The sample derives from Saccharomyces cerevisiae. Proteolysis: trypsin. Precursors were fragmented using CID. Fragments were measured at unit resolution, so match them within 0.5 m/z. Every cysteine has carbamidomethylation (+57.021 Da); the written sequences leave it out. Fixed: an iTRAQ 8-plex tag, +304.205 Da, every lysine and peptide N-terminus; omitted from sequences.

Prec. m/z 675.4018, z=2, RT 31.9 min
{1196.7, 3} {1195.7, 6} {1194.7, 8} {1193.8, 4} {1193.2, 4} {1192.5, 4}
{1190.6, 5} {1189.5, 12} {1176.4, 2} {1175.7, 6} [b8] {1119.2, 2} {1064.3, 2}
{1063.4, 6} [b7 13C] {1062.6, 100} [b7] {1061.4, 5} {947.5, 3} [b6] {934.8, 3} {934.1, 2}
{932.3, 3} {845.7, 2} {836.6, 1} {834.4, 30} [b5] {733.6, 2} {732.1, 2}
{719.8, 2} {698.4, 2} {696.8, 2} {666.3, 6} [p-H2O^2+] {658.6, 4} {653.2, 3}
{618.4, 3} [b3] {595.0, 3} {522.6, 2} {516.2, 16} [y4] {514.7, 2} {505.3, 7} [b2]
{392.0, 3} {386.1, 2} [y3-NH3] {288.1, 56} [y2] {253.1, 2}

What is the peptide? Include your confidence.
SILTDLDIR
Confidence: 99%

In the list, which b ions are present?
b2, b3, b5, b6, b7 and b8.

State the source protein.
Styryl dye vacuolar localization protein 3 (SVL3, Q03088), residues 137 to 145.